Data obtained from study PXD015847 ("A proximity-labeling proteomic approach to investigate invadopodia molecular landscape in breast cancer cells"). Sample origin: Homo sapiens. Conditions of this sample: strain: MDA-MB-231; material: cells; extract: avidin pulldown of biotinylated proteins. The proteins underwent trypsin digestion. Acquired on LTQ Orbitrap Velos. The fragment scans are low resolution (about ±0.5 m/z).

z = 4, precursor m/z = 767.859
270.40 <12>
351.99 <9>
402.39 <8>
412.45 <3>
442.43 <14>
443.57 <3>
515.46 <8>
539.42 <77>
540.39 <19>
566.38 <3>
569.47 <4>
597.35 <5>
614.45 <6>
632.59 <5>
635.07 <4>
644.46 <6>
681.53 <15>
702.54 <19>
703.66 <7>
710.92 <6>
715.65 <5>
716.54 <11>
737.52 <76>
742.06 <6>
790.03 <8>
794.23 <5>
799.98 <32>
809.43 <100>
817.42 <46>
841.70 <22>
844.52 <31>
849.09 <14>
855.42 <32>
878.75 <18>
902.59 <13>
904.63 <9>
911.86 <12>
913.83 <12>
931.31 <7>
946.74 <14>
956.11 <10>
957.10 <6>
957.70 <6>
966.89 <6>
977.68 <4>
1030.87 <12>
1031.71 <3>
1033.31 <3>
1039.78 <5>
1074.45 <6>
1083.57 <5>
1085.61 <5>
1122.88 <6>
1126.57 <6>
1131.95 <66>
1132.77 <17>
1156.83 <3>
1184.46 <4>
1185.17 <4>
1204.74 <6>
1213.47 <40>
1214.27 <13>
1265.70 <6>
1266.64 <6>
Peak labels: y4 442.43; y5 +P 539.42; y5(2+) 270.40; y6 +Y 702.54; y6(2+) 351.99; y7 +D 817.42; y8 +S 904.63; y24(3+) 913.83; b5 402.39; b6 +I 515.46; b7 +V 614.45; b21(2+) 1126.57; b23(2+) +DY 1265.70; y14-H2O(2+) 849.09; y4+i 443.57; y5+i 540.39; y6+i 703.66
Shortlist:
- SGDAAIVDM(ox)VPGKPM(cam)C(cam)VESFSDYPPLGR (outside chance)
- SGDAAIVDM(ox)VPGKPMC(cam)VE(cam)SFSDYPPLGR (outside chance)
Measured neutral mass: 3067.407 Da